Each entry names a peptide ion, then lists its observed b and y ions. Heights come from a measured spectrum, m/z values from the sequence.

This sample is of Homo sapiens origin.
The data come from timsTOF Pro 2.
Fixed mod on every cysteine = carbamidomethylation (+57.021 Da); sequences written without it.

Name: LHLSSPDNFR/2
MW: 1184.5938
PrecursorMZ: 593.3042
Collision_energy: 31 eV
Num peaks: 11
251.150 50 b2
364.234 14 b3
436.230 11 y3
451.266 15 b4
538.298 14 b5
551.257 14 y4
648.310 21 y5
735.342 4 y6
750.378 30 b7
822.374 38 y7
935.458 100 y8

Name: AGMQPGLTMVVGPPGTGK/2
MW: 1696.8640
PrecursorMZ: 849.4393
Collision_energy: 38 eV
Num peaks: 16
388.165 57 b4
459.256 40 y5
485.218 59 b5
542.239 76 b6
556.309 100 y6
613.330 53 y7
655.323 60 b7
712.399 45 y8
756.371 51 b8
811.467 68 y9
942.508 11 y10
986.480 13 b10
1043.555 34 y11
1085.548 28 b11
1142.570 53 b12
1310.714 14 y14

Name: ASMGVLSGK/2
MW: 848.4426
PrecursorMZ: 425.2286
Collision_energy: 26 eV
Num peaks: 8
204.134 3 y2
291.166 22 y3
347.138 9 b4
404.250 17 y4
503.319 17 y5
560.340 100 y6
691.381 21 y7
778.413 24 y8

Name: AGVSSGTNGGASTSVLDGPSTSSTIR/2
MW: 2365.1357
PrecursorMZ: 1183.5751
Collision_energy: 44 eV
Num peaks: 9
560.267 25 b7
563.315 29 y5
788.353 50 b10
905.469 100 y9
1020.496 25 y10
1133.580 32 y11
1134.502 10 b14
1233.571 70 b15
1507.760 11 y15

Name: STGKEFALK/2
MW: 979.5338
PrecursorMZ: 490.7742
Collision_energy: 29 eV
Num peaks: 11
260.197 15 y2
331.234 2 y3
478.302 24 y4
503.246 6 b5
607.345 15 y5
650.314 11 b6
721.352 16 b7
735.440 11 y6
792.461 100 y7
834.436 8 b8
893.509 9 y8

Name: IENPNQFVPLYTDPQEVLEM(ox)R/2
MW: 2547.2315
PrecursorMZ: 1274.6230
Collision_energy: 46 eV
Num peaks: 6
696.331 39 b6
843.400 29 b7
942.468 83 b8
1017.503 73 y8
1152.605 30 b10
1606.778 100 y13

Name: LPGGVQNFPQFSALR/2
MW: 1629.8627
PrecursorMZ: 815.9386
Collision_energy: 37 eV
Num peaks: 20
268.166 78 b3
325.187 34 b4
359.240 14 y3
424.255 15 b5
446.272 53 y4
552.314 17 b6
593.341 42 y5
666.357 58 b7
721.399 44 y6
813.425 36 b8
818.452 100 y7
965.520 58 y8
1038.537 32 b10
1079.563 83 y9
1185.605 27 b11
1207.622 66 y10
1306.690 25 y11
1343.674 16 b13
1363.712 21 y12
1420.733 47 y13

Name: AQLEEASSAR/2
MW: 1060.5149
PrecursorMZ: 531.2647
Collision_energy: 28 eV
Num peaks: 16
200.103 3 b2
246.156 1 y2
313.187 10 b3
333.188 5 y3
420.220 14 y4
442.230 4 b4
491.257 21 y5
571.272 3 b5
620.300 37 y6
642.309 3 b6
729.341 1 b7
749.342 70 y7
816.373 1 b8
862.427 100 y8
887.411 1 b9
990.485 2 y9

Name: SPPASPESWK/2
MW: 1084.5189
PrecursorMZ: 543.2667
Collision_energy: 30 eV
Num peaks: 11
282.145 22 b3
353.182 20 b4
420.224 26 y3
440.214 9 b5
537.267 15 b6
549.267 7 y4
646.320 36 y5
733.352 14 y6
804.389 23 y7
901.441 100 y8
939.421 7 b9

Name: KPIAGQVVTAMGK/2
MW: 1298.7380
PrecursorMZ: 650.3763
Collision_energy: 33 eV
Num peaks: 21
204.134 47 y2
335.175 42 y3
339.239 41 b3
406.212 30 y4
410.276 23 b4
467.298 56 b5
507.260 61 y5
595.356 62 b6
606.328 39 y6
694.425 39 b7
705.396 60 y7
793.493 100 b8
833.455 68 y8
890.476 47 y9
894.541 31 b9
961.514 9 y10
965.578 33 b10
1074.598 50 y11
1096.618 36 b11
1153.640 40 b12
1171.650 16 y12